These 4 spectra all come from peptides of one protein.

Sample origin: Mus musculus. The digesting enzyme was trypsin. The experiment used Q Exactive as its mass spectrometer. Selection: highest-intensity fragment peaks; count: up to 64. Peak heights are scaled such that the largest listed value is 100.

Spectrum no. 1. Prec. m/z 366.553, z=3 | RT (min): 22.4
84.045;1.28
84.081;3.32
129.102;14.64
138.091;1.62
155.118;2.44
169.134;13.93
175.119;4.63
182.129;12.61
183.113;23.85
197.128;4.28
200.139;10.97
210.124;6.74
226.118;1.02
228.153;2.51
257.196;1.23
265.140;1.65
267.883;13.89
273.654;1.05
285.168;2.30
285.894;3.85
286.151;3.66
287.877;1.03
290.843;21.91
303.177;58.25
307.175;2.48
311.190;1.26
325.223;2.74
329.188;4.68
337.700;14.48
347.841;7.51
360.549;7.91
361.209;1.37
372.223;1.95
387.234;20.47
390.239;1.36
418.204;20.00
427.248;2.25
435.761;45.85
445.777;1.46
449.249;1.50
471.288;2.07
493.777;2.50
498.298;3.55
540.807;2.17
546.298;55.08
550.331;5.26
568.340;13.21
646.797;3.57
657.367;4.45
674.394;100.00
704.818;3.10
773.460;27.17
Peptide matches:
1. QVPVKKDQR - 99%
What each peak is: 175.119: y1 | 303.177: y2 | 418.204: y3 | 546.298: y4 | 273.654: y4^2 | 674.394: y5 | 337.700: y5^2 | 773.460: y6 | 387.234: y6^2 | 435.761: y7^2 | 290.843: y7^3 | 285.168: y2-18 | 286.151: y2-17 | 265.140: y4-17^2 | 657.367: y5-17 | 329.188: y5-17^2 | 427.248: y7-17^2 | 210.124: b2-18 | 307.175: b3-18 | 200.139: a2 | 360.549: prec-18^3 | 169.134: int. VP-28 | 197.128: int. VP | 257.196: int. KK | 325.223: int. PVK | 372.223: int. KKD | 84.045: imm. Q-17 | 84.081: imm. K-17

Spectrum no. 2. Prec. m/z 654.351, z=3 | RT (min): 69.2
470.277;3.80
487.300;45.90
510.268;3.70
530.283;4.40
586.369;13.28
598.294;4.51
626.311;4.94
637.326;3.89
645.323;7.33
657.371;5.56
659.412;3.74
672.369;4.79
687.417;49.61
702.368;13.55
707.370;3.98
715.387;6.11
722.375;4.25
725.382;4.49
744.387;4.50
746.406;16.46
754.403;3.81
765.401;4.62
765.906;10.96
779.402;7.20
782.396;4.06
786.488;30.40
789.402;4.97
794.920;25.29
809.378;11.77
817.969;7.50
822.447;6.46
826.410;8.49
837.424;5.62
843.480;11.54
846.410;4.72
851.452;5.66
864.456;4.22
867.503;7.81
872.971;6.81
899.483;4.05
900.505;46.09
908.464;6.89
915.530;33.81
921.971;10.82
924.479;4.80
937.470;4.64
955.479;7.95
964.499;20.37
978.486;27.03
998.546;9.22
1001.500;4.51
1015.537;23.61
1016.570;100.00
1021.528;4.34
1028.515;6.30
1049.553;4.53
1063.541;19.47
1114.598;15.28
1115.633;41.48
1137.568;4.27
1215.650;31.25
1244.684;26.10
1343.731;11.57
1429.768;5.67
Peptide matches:
1. YGPLTGQEVTEVTVPKSR - 99%
What each peak is: 487.300: y4 | 586.369: y5 | 687.417: y6 | 786.488: y7 | 915.530: y8 | 1016.570: y9 | 1115.633: y10 | 1244.684: y11 | 1429.768: y13 | 715.387: y13^2 | 765.906: y14^2 | 822.447: y15^2 | 899.483: y17^2 | 846.410: b8 | 470.277: y4-17 | 998.546: y9-18 | 1028.515: b10-18

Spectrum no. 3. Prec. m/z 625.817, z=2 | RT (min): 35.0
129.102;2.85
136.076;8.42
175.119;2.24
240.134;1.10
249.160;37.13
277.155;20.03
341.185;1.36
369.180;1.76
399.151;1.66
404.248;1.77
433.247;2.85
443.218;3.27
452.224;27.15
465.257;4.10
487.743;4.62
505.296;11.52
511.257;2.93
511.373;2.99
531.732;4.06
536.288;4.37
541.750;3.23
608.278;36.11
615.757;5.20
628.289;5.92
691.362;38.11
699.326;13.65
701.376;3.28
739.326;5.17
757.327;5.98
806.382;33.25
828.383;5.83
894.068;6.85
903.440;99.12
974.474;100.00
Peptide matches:
1. YIAPDGETKEK - 99%
What each peak is: 404.248: y3 | 505.296: y4 | 691.362: y6 | 806.382: y7 | 903.440: y8 | 452.224: y8^2 | 974.474: y9 | 487.743: y9^2 | 277.155: b2 | 129.102: y1-18 | 443.218: y8-18^2 | 249.160: a2 | 399.151: int. PDGE | 628.289: int. PDGETK | 136.076: imm. Y

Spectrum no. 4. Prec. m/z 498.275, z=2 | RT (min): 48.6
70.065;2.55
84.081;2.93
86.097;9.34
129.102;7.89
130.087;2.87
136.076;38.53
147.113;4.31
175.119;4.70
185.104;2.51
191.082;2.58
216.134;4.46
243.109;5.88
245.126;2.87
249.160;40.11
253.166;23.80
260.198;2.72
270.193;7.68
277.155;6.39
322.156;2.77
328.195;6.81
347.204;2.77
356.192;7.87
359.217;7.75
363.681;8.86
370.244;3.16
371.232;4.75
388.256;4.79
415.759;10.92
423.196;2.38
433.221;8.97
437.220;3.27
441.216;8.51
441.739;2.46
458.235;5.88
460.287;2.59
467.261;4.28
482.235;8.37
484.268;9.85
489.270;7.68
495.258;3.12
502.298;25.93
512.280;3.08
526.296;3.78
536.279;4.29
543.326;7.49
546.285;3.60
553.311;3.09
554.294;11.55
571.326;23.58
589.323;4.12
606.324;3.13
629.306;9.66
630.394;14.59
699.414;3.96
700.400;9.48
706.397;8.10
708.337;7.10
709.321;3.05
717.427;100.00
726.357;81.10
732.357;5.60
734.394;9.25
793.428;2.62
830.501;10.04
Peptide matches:
1. IRPFGYSR - 99%
What each peak is: 175.119: y1 | 482.235: y4 | 629.306: y5 | 726.357: y6 | 363.681: y6^2 | 270.193: b2 | 734.394: b6 | 245.126: y2-17 | 433.221: y7-17^2 | 253.166: b2-17 | 489.270: prec-18^2 | 70.065: imm. P | 86.097: imm. L/I | 136.076: imm. Y

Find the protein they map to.
Tenascin-N (Tnn, Q80Z71).